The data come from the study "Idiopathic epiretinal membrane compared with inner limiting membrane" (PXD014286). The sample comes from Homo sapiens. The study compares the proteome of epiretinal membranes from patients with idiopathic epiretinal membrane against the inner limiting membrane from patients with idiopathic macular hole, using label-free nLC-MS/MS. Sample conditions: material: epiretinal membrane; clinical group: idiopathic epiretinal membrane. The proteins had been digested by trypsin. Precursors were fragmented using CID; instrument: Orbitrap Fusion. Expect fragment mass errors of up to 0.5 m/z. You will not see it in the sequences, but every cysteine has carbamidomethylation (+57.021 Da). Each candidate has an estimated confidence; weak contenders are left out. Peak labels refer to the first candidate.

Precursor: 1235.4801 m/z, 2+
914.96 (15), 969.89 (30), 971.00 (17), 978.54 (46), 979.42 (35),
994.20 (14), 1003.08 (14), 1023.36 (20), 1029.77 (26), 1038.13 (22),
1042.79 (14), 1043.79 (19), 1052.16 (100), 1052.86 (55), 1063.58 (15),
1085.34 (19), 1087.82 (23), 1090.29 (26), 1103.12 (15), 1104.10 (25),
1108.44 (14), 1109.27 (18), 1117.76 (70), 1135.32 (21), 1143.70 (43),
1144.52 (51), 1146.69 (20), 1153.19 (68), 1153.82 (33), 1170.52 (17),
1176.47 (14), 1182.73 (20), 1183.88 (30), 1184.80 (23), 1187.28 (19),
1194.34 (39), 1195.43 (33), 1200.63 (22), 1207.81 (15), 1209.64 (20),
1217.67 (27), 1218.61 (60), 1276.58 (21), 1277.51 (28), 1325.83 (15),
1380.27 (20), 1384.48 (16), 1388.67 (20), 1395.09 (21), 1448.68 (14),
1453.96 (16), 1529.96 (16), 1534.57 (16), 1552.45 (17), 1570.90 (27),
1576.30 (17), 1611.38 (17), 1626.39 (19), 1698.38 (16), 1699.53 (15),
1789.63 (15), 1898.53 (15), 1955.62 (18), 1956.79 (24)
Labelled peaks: 1194.34 (y9) | 1552.45 (y13) | 1090.29 (b10) | 1276.58 (b12) | 1955.62 (b17) | 1176.47 (y9-H2O) | 1534.57 (b14-NH3 or y13-H2O) | 1195.43 (y9 M+1) | 1956.79 (b17 M+1)
Candidates:
1. VMETLDNDGDGECDFQEFMAF (75%)
Neutral mass: 2468.946 Da